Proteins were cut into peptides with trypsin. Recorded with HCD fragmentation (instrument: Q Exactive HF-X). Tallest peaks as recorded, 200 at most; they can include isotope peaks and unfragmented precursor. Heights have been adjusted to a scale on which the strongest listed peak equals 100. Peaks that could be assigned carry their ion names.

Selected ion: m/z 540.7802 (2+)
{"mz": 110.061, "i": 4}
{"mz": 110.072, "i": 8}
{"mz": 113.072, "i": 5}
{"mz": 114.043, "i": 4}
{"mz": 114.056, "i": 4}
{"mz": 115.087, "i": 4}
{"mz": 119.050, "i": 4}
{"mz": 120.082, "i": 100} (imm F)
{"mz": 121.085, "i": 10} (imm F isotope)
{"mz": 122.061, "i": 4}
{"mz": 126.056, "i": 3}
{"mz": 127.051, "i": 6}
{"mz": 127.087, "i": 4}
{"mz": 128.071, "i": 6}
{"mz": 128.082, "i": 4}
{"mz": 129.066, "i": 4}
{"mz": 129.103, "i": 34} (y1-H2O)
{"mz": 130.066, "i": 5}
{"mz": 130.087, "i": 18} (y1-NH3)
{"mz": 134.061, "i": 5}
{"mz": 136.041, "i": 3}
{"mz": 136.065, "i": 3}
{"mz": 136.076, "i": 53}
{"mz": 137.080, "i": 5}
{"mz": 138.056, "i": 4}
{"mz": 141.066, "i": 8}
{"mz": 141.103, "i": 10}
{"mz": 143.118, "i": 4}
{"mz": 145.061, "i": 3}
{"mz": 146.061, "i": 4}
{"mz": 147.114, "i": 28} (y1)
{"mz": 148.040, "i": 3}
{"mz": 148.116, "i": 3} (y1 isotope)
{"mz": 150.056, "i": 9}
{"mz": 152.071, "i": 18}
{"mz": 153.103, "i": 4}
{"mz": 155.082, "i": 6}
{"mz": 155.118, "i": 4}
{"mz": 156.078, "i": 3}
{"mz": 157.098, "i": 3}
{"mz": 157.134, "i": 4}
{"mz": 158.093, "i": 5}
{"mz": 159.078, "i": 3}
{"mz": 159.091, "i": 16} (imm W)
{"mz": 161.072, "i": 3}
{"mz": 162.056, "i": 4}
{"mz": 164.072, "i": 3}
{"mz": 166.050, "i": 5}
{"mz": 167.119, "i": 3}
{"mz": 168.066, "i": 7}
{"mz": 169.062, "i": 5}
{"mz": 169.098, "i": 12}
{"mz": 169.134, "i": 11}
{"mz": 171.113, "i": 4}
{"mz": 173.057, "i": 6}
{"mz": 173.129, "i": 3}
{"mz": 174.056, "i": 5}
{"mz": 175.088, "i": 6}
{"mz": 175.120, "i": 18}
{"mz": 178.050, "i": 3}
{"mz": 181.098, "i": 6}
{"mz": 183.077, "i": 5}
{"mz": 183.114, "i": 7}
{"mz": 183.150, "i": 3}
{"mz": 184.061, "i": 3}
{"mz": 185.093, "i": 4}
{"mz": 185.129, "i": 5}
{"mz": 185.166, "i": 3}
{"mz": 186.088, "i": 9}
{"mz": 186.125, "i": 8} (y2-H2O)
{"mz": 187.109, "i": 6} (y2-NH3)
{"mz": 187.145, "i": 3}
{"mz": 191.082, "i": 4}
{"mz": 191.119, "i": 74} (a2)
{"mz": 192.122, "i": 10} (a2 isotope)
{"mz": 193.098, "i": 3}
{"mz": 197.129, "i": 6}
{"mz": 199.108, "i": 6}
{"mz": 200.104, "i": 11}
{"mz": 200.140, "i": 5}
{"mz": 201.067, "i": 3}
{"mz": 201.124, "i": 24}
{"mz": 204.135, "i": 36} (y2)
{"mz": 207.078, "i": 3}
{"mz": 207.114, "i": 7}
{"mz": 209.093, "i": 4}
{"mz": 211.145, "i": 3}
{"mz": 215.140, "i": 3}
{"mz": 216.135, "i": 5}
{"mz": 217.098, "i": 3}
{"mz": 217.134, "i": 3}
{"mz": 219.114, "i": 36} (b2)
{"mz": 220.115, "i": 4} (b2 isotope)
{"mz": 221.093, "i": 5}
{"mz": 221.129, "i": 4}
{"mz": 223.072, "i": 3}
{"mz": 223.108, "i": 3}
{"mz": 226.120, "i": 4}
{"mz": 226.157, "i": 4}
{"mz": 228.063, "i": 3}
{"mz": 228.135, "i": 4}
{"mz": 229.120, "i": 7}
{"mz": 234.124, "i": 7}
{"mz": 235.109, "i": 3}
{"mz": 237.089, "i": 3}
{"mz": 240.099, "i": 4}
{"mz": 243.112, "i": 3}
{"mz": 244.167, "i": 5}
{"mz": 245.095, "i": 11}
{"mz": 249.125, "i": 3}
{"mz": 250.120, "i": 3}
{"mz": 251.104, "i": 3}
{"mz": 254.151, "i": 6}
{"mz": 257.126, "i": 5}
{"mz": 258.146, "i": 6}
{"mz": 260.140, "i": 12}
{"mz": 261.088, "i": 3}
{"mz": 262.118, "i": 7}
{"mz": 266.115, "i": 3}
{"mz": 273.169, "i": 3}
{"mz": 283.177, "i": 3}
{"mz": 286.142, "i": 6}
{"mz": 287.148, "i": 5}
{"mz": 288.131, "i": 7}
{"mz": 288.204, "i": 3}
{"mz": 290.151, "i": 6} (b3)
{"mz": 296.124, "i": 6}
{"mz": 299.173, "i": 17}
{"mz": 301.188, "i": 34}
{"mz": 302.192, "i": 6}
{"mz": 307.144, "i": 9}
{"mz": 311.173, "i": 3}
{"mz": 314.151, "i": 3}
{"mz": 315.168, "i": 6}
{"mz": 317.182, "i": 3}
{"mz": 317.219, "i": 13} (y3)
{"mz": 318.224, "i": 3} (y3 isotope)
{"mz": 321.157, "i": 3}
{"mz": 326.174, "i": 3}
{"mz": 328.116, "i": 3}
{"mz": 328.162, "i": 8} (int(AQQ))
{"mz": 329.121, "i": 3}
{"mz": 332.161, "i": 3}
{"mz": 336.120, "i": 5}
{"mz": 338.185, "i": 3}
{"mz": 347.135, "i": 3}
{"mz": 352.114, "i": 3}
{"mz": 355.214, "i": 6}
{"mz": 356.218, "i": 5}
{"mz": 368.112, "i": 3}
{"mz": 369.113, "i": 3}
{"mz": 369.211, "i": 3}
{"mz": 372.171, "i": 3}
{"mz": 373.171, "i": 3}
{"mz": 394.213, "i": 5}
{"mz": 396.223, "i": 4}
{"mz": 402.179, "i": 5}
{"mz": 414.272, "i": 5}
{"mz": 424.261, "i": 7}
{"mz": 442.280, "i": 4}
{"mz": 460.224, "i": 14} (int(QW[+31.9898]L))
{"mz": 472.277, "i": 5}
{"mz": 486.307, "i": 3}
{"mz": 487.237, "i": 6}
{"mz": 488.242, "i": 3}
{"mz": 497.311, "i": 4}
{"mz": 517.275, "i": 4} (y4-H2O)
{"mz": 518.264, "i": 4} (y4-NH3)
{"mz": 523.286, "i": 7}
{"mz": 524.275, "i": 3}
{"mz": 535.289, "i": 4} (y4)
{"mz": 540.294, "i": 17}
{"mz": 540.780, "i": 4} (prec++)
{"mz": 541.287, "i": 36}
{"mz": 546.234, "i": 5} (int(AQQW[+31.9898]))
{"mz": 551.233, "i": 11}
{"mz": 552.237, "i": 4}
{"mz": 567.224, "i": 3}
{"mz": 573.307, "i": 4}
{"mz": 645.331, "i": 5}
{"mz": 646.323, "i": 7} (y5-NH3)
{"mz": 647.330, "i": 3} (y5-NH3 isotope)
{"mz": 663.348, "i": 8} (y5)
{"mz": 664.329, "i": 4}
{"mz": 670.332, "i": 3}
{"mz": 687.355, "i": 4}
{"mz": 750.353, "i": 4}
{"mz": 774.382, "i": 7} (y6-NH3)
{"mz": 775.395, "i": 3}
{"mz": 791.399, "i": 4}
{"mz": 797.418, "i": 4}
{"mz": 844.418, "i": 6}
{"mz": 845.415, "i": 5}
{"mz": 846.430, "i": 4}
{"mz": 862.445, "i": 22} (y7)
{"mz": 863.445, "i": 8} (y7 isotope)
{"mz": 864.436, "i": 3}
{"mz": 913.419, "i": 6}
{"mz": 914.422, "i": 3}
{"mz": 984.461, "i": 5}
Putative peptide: AFAQQW[+31.9898]LGK
Match confidence: 90%
Other possibilities: -
Mods: dioxidation on W6; Calculated monoisotopic mass: 1079.5400 Da; Error: +5.4 ppm; Share of listed intensity explained: 34%; Order taken from the database: A1-F2